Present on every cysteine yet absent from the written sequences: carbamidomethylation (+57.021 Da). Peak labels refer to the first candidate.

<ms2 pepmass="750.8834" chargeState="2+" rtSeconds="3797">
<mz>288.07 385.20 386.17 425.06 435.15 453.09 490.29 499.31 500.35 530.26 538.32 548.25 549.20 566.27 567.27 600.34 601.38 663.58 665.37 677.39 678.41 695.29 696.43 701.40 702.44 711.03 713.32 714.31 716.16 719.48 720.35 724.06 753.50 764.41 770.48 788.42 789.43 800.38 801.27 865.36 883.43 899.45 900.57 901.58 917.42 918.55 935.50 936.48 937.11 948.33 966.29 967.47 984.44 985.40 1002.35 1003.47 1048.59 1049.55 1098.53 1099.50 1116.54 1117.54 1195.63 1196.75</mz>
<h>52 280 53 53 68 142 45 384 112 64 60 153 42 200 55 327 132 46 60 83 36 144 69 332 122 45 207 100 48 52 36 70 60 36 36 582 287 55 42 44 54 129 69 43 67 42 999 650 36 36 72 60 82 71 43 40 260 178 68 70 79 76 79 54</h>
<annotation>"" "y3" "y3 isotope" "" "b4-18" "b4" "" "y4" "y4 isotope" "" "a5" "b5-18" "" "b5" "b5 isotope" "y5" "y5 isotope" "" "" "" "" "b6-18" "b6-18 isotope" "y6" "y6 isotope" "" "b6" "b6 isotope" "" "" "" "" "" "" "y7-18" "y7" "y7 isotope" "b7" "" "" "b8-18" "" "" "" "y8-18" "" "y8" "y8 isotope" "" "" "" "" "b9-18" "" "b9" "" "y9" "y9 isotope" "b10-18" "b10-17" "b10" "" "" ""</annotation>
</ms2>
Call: SSMFIFSTTNPIR, secure
Molecular formula: C67H105N17O20S | Mass error: +5.3 ppm | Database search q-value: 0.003 | Observed mass: 1499.752 Da | Order not fixed by the main ion series: S1-F4, P11-R13

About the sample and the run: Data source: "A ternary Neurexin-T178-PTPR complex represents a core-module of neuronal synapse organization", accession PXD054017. Species in the dataset: Mus musculus and Rattus norvegicus. Sample conditions: material: brain membrane fraction; treatment: affinity purification with anti-CAC1E; method: Orbitrap Elite, CID top10. The proteins were cleaved with trypsin. Peptides were fragmented with CID. The fragment scans are low resolution (about ±0.5 m/z).